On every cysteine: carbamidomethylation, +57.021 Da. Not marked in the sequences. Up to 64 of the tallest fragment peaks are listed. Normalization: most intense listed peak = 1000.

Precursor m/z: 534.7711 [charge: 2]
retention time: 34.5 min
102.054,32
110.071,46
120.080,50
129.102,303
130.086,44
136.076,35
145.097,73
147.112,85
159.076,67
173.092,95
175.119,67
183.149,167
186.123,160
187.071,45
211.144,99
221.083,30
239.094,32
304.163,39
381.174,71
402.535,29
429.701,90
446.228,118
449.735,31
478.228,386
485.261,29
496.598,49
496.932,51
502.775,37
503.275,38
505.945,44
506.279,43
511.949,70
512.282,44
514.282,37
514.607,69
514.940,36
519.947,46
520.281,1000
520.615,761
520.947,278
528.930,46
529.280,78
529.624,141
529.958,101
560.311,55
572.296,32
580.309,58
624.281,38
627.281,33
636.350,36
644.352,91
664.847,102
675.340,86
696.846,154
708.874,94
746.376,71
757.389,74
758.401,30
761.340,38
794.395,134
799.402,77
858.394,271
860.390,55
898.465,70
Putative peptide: LPPHQM[Oxidation]AMK
How sure: about even
Runners-up: LPPHQMAM[Oxidation]K, about even
The site of the modification is ambiguous.
Measured neutral mass: 1067.528 Da
Ion assignments for the leading candidate: [(110.071, "immonium H"), (129.102, "y(1)-H2O"), (130.086, "y(1)-NH3"), (147.112, "y(1)"), (183.149, "a(2)"), (211.144, "b(2)"), (381.174, "y(6)++"), (429.701, "y(7)++"), (446.228, "y(8)-CH4SO++"), (478.228, "y(8)++"), (624.281, "y(5)"), (761.340, "y(6)"), (794.395, "y(7)-CH4SO"), (858.394, "y(7)")]

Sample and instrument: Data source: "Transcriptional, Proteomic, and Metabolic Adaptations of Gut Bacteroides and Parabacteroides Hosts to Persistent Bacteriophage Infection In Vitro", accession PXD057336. The proteins had been digested by trypsin. MS/MS on Orbitrap Exploris 480, fragmentation by HCD.